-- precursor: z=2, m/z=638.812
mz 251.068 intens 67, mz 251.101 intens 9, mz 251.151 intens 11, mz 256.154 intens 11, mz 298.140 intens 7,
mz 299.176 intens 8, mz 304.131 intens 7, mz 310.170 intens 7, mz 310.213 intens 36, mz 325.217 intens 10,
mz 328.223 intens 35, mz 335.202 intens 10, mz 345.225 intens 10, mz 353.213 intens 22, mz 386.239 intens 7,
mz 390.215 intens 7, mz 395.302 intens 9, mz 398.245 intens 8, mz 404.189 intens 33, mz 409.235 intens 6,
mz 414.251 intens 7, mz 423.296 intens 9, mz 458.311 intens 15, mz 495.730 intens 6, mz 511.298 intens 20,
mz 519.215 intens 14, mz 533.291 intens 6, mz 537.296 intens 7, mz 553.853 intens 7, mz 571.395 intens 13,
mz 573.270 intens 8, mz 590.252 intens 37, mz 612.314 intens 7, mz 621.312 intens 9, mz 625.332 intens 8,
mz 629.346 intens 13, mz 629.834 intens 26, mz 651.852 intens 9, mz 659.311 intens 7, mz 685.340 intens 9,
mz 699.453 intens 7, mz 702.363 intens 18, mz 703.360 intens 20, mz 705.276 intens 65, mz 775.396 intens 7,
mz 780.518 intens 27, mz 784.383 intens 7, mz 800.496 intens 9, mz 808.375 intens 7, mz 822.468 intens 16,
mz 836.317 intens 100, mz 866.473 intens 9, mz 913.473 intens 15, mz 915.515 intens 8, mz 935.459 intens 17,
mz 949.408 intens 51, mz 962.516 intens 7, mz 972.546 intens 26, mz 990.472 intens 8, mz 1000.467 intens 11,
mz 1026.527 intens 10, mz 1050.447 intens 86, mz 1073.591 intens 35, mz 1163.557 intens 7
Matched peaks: y4 at 404.189; y5 at 519.215; y6 at 590.252; y7 at 705.276; y8 at 836.317; y9 at 949.408; y10 at 1050.447; y11 at 1163.557; b3 at 328.223; y11-H2O++ at 573.270; b3-H2O at 310.213; b4-H2O at 423.296
Possible peptides:
1. LLTLMDADGN[+0.9840]GR 85%
PTMs: deamidation on N10; Elemental formula: C52H89N15O20S; Theoretical neutral mass: 1275.6129 Da; Explained intensity: 43%; Cleavages seen: 8 of 11; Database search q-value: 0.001; Measured neutral mass: 1275.609 Da

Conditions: The sample was obtained from Myxococcus xanthus. Cells with biotin 100 µM and cephalexin 35 µg/ml for 4 h; RIPA lysis, streptavidin bead enrichment, on-bead trypsin digest, C18 desalting; nanoLC C18 40 min gradient, Orbitrap Exploris 480, data-dependent acquisition. Recorded for this sample: material: cells; treatment: biotin 100 µM and cephalexin 35 µg/ml; time: 4 h; medium: 1% CTT liquid medium; extract: streptavidin enrichment of biotinylated proteins, on-bead tryptic digest. The peptides come from proteins digested with trypsin. These are HCD spectra acquired on Orbitrap Exploris 480.